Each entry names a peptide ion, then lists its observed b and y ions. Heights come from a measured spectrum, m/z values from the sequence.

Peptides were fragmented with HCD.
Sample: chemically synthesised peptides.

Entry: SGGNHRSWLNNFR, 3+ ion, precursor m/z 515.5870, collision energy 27
145.061(29%) = b2
175.119(29%) = y1
202.082(10%) = b3
275.640(5%) = y4²⁺
305.146(21%) = b6²⁺
316.125(5%) = b4
322.187(12%) = y2
332.182(5%) = y5²⁺
348.662(19%) = b7²⁺
436.230(19%) = y3
441.702(45%) = b8²⁺
453.184(10%) = b5
468.738(22%) = y7²⁺
498.244(47%) = b9²⁺
546.789(48%) = y8²⁺
550.273(100%) = y4
555.265(17%) = b10²⁺
609.285(5%) = b6
612.287(21%) = b11²⁺
615.318(93%) = y9²⁺
663.357(53%) = y5
672.339(33%) = y10²⁺
685.821(5%) = b12²⁺
696.317(5%) = b7
700.850(91%) = y11²⁺
729.361(72%) = y12²⁺
849.437(7%) = y6
882.397(7%) = b8
936.469(24%) = y7

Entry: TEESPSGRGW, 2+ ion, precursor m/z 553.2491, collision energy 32
205.097(8%) = y1
231.098(74%) = b2
330.167(29%) = y6²⁺
360.140(15%) = b3
373.683(3%) = y7²⁺
447.172(4%) = b4
475.241(7%) = y4
562.273(15%) = y5
659.326(100%) = y6
746.358(63%) = y7
875.401(89%) = y8
901.401(3%) = b9
1004.443(4%) = y9

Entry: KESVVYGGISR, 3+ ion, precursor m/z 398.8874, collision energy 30
175.119(11%) = y1
188.121(3%) = y3²⁺
258.145(15%) = b2
262.151(25%) = y2
326.674(2%) = y6²⁺
345.177(3%) = b3
375.235(8%) = y3
432.257(25%) = y4
444.245(26%) = b4
489.278(100%) = y5
543.314(30%) = b5
652.341(39%) = y6

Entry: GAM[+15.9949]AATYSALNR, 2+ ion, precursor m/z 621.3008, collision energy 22
129.066(1%) = b2
175.119(6%) = y1
276.101(52%) = b3
289.162(19%) = y2
347.138(43%) = b4
402.246(16%) = y3
418.175(81%) = b5
473.283(22%) = y4
519.223(33%) = b6
557.271(64%) = y10²⁺
560.315(53%) = y5
592.790(4%) = y11²⁺
682.286(11%) = b7
723.378(57%) = y6
769.319(6%) = b8
824.426(100%) = y7
840.356(3%) = b9
895.463(48%) = y8
953.440(4%) = b10
966.500(40%) = y9
1067.483(1%) = b11

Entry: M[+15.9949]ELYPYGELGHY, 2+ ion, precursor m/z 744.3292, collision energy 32
182.081(1%) = y1
277.085(71%) = b2
319.140(18%) = y2
376.162(17%) = y3
390.169(100%) = b3
468.217(6%) = y8²⁺
489.246(17%) = y4
549.748(2%) = y9²⁺
553.233(4%) = b4
618.288(4%) = y5
675.310(18%) = y6
838.373(11%) = y7
935.426(94%) = y8
1098.489(26%) = y9
1211.573(6%) = y10

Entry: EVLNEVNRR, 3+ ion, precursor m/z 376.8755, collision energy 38
175.119(53%) = y1
223.135(6%) = y3²⁺
229.118(3%) = b2
272.669(38%) = y4²⁺
331.220(3%) = y2
337.191(27%) = y5²⁺
394.212(100%) = y6²⁺
445.263(10%) = y3
450.754(82%) = y7²⁺
456.245(9%) = b4
500.288(6%) = y8²⁺
544.331(7%) = y4
673.374(4%) = y5
787.417(5%) = y6

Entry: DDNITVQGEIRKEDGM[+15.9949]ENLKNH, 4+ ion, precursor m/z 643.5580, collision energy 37
156.077(100%) = y1
231.061(37%) = b2
270.120(30%) = y2
345.104(41%) = b3
398.215(8%) = y3
458.188(4%) = b4
479.724(3%) = y8²⁺
511.299(4%) = y4
533.935(2%) = y13³⁺
595.956(5%) = y15³⁺
625.342(4%) = y5
638.643(9%) = y16³⁺
671.665(8%) = y17³⁺
705.348(8%) = y18³⁺
754.384(3%) = y6
800.399(4%) = y13²⁺
807.392(3%) = b14²⁺
893.431(12%) = y15²⁺
957.460(14%) = y16²⁺
958.441(10%) = y8
1006.995(3%) = y17²⁺
1057.518(3%) = y18²⁺

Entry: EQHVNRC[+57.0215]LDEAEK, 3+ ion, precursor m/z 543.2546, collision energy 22
258.108(17%) = b2
476.235(17%) = y4
567.764(50%) = y9²⁺
617.298(33%) = y10²⁺
685.828(100%) = y11²⁺

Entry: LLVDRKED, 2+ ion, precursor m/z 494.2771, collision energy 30
227.175(35%) = b2
274.145(1%) = y4²⁺
326.244(1%) = b3
331.659(1%) = y5²⁺
381.193(27%) = y6²⁺
391.182(1%) = y3
427.758(15%) = b7²⁺
437.735(42%) = y7²⁺
441.271(2%) = b4
547.283(10%) = y4
597.372(1%) = b5
662.310(26%) = y5
725.467(6%) = b6
761.379(100%) = y6
874.463(19%) = y7

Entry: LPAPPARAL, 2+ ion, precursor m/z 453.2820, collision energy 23
211.144(25%) = b2
264.169(2%) = y5²⁺
282.181(26%) = b3
312.695(97%) = y6²⁺
348.214(10%) = y7²⁺
379.234(3%) = b4
396.740(100%) = y8²⁺
527.330(19%) = y5
624.383(60%) = y6
695.420(39%) = y7
792.473(7%) = y8